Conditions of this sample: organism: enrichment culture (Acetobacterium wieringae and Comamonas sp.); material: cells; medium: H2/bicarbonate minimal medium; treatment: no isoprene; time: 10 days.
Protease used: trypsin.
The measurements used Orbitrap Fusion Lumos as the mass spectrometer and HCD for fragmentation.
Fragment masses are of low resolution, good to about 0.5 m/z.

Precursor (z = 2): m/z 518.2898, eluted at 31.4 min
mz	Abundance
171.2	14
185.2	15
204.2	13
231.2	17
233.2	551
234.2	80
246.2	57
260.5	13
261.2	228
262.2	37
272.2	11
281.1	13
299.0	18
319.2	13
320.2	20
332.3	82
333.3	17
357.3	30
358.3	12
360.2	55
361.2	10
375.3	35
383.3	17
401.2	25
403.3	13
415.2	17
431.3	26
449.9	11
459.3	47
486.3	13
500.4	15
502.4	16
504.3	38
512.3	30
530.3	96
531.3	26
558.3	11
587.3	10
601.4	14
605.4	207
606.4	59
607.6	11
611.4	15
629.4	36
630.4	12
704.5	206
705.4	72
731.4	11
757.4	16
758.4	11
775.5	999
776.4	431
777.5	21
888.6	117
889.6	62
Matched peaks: {"233.2": "a2+", "246.2": "y2+", "261.2": "b2+", "332.3": "b3+", "357.3": "y3-H2O+", "375.3": "y3+", "431.3": "b4+", "504.3": "y4+", "605.4": "y5+", "606.4": "y5+ 13C", "704.5": "y6+", "705.4": "y6+ 13C", "775.5": "y7+", "776.4": "y7+ 13C", "888.6": "y8+", "889.6": "b8+"}
Peptide call: FLAVTEEVK
Confidence: 0.99
PTMs: none | Calculated mass: 1034.5648 Da | Explained intensity: 79% | Bonds covered: 8 of 8 | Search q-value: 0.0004 | Observed mass: 1034.565 Da